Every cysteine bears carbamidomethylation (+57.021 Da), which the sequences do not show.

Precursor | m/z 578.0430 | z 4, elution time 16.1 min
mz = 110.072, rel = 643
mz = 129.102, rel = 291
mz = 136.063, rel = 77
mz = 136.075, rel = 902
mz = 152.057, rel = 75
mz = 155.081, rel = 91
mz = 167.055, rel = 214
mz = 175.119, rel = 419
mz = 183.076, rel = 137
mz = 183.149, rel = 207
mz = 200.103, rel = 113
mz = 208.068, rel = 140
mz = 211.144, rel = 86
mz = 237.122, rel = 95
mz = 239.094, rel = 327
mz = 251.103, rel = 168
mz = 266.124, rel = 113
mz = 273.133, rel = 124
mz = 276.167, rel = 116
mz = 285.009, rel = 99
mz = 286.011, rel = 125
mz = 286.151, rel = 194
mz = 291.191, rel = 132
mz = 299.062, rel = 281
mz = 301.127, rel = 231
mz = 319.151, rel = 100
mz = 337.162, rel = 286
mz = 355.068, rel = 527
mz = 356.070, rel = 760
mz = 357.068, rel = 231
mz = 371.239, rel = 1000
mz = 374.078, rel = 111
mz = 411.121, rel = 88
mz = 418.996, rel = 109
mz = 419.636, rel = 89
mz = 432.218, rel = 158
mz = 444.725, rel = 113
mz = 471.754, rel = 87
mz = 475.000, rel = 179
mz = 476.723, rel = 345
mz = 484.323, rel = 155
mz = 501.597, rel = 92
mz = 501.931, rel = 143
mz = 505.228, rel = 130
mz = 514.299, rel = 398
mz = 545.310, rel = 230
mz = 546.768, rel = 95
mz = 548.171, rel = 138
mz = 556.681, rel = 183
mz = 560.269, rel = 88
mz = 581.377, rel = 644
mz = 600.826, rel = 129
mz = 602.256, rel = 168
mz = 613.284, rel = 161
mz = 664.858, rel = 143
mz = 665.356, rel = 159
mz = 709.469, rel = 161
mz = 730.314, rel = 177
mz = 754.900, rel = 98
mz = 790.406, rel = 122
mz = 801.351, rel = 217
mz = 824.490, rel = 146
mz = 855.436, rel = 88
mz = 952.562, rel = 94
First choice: AQHYTEAYQQHQDKPLPVR
Confidence in the match: 99%
PTMs: none
Molecular formula: C102H153N31O31
Precursor mass error: +3.5 ppm
Share of listed intensity explained: 51%
Bond coverage: 12 of 18
Measured neutral mass: 2308.143 Da
Order taken from the database: A1-Q2, Y4-E6, Y8-Q10, P17-V18
Explained peaks:
- 371.24: y3
- 136.08: immonium Y
- 581.38: y5
- 110.07: immonium H
- 175.12: y1
- 337.16: b3
- 301.13: internal HY
- 545.31: y9++
- 801.35: b7
- 183.15: internal PL-CO
- 730.31: b6
- 602.26: b10-NH3++
- 709.47: y6
- 665.36: y11-NH3++ iso1
- 484.32: y4
- 824.49: y7
- 664.86: y11-NH3++
- 183.08: b2-NH3
- 291.19: y5++
- 600.83: y10-NH3++
- 273.13: internal HY-CO
- 266.12: internal QH
- 200.10: b2
- 319.15: b3-H2O
- 754.90: y12++
- 952.56: y8
- 211.14: internal PL

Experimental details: Proteolysis was carried out with trypsin. Recorded with HCD fragmentation (instrument: Q Exactive).